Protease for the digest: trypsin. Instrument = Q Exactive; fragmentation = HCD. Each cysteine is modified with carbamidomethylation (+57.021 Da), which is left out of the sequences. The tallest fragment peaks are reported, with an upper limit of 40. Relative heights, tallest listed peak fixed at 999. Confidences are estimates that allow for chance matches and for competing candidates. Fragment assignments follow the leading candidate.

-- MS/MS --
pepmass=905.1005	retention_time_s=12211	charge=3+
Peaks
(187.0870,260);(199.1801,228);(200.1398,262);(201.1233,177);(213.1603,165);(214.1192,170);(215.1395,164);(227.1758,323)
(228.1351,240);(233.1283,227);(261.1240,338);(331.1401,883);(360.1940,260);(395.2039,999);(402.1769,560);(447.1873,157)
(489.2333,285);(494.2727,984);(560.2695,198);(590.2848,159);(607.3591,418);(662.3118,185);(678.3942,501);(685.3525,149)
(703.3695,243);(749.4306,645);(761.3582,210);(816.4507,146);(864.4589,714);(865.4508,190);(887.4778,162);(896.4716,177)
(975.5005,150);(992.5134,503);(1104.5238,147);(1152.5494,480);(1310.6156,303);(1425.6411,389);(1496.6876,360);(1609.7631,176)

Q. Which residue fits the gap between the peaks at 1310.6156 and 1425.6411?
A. The observed gap, 115.0255, agrees with the residue mass of aspartate (D), 115.0269.

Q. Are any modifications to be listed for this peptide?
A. None.

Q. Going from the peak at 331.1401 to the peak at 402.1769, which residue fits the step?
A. With a residue mass of 71.0371, alanine (A) matches the gap of 71.0368.

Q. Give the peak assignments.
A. 199.1801 int(LL-CO), 213.1603 int(IV), 215.1395 int(TL), 227.1758 int(LL), 233.1283 int(PY-CO), 261.1240 int(PY), 331.1401 b3, 360.1940 int(PYV), 395.2039 y3, 402.1769 b4, 489.2333 int(PYVE), 494.2727 y4, 590.2848 int(PYVET), 607.3591 y5, 678.3942 y6, 703.3695 int(PYVETL), 749.4306 y7, 761.3582 b7, 864.4589 y8, 992.5134 y9, 1152.5494 y10, 1310.6156 y12, 1425.6411 y13, 1496.6876 y14, 1609.7631 y15

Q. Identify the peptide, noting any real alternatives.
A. SGWAPYVETLLADGTCQDAAIVGYR
Match confidence: 0.99
Alternative assignments: none close